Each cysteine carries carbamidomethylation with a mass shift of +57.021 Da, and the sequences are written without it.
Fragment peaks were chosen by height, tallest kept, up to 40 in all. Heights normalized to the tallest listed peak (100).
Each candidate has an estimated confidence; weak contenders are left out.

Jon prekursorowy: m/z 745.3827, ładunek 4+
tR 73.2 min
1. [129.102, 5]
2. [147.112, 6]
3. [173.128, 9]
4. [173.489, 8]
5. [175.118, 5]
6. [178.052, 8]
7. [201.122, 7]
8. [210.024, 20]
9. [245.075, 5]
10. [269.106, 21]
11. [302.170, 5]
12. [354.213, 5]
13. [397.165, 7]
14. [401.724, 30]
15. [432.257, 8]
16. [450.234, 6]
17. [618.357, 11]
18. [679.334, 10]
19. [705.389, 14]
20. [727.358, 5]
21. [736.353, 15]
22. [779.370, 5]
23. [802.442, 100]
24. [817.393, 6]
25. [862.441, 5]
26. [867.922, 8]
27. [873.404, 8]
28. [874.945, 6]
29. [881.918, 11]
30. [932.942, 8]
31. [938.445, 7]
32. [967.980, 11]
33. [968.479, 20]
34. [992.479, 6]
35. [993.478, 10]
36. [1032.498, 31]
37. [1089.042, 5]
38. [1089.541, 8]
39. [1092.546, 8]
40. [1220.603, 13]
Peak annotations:
175.118,y(1)
432.257,y(4)
618.357,y(6)
705.389,y(7)
802.442,y(8)
401.724,y(8)^2
201.122,b(2)
302.170,b(3)
874.945,b(17)^2
967.980,b(19)^2
1032.498,b(20)^2
1089.042,b(21)^2
736.353,y(15)-NH3^2
992.479,y(20)-NH3^2
173.128,a(2)
245.075,int DE
354.213,int PQK
968.479,b(19)^2 M+1
1089.541,b(21)^2 M+1
Call: SITPQKPEPKPETGSGNADEIPSSVVASR - 90%
Mods: none
Error: +0.8 ppm
Matched intensity: 62%
Backbone bonds with an ion: 10 of 28
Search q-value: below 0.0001
Species: Mus musculus

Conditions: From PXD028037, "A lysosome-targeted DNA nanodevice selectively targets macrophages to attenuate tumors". Species sampled: Mus musculus. The sample was digested using trypsin. The peptide ions were fragmented by HCD; the mass spectrometer was Orbitrap Fusion Lumos.